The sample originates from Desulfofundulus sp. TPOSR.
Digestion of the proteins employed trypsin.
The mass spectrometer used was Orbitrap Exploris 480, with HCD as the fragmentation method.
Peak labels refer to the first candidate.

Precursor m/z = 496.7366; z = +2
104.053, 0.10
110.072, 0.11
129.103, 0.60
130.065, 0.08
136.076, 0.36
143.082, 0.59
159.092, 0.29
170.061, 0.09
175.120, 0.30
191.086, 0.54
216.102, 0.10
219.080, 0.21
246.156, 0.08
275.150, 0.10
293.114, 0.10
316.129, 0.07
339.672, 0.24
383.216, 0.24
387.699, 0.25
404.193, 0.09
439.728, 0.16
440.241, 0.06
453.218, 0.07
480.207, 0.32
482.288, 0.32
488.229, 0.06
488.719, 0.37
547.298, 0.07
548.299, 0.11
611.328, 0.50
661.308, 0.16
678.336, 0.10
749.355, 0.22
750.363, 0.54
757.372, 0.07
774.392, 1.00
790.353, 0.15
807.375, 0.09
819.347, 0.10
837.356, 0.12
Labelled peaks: 175.12 y1 +R, 246.16 y2 +A, 383.22 y3 +H, 482.29 y4 +V, 611.33 y5 +E, 774.39 y6 +Y, 387.70 y6(2+), 453.22 y7(2+) +M, 219.08 b2 +SM, 757.37 y6-17, 191.09 a2, 293.11 int. YE, 104.05 imm. M, 110.07 imm. H, 136.08 imm. Y
Shortlist:
1. SMYEVHAR	high, 99%
Modified residues: none
Calculated mass: 991.4546 Da
Error: +4.1 ppm
Explained intensity: 47%
Protein match: Histidinol-phosphate aminotransferase (hisC, A0A1M6IUU5)
Measured neutral mass: 991.459 Da
Specificity: one end was not made by the enzyme